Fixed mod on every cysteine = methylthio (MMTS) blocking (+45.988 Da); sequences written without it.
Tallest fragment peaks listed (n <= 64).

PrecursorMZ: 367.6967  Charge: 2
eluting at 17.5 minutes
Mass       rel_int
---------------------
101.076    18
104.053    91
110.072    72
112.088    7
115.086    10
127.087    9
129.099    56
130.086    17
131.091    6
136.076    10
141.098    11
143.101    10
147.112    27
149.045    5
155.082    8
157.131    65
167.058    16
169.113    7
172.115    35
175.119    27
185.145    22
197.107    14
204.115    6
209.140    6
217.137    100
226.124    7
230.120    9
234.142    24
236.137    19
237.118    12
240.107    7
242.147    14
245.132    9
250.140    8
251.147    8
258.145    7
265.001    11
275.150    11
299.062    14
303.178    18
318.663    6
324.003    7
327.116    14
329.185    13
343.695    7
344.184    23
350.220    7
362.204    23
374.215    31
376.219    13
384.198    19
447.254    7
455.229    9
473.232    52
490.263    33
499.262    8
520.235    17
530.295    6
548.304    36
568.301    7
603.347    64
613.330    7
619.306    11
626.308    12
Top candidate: IMNAASK (0.70) or MNLAASK (0.10)
Different peptides fit this precursor.
Precursor neutral mass: 733.379 Da
Peak labels (top candidate): 147.112 -> y1, 234.142 -> y2, 376.219 -> y4, 490.263 -> y5, 245.132 -> b2, 130.086 -> y1-NH3, 473.232 -> y5-NH3, 237.118 -> y5-NH3(2+), 217.137 -> a2, 104.053 -> imm. M

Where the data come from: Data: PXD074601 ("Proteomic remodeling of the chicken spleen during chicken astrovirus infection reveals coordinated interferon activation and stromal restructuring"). Taxonomy: Gallus gallus. Digest: trypsin. The mass spectrometer used for acquisition was Q Exactive.